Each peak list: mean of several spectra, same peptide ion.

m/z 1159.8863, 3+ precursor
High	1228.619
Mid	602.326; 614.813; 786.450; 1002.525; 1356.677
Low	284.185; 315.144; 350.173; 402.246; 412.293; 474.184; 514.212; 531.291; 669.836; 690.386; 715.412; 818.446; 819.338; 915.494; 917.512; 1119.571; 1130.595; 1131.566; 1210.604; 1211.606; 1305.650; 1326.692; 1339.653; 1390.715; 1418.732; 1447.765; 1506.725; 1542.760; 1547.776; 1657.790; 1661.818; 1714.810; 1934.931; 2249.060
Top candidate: AKLVYDQVSDWLEN(deam)TGDWQPESEAIAEQVR
How sure: confident
Monoisotopic mass: 3476.6372 Da
Bond coverage: 21 of 29
Protein: Exoribonuclease 2 (rnb, P30850)
Location: 309-338
Organism: Escherichia coli
Order not shown by the fragments: A1-V4, Y5-D6, S9-D10, N14-T15, Q28-R30
Ions assigned:
- y3, 402.246
- y4, 531.291
- y5, 602.326
- y6, 715.412
- y7, 786.450
- y8, 915.494
- y9, 1002.525
- y10, 1131.566
- y11, 1228.619
- y11^2, 614.813
- y12, 1356.677
- y13, 1542.760
- y14, 1657.790
- y15, 1714.810
- b4, 412.293
- b6, 690.386
- b7, 818.446
- b8, 917.512
- b10, 1119.571
- b11, 1305.650
- b12, 1418.732
- b13, 1547.776
- y11-H2O, 1210.604
- y12-NH3, 1339.653
- y12-H2O^2, 669.836
- int WQ, 315.144
- int PESEA, 514.212
- y11-H2O 13C, 1211.606

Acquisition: Sample: Escherichia coli. Fragmentation was carried out by HCD.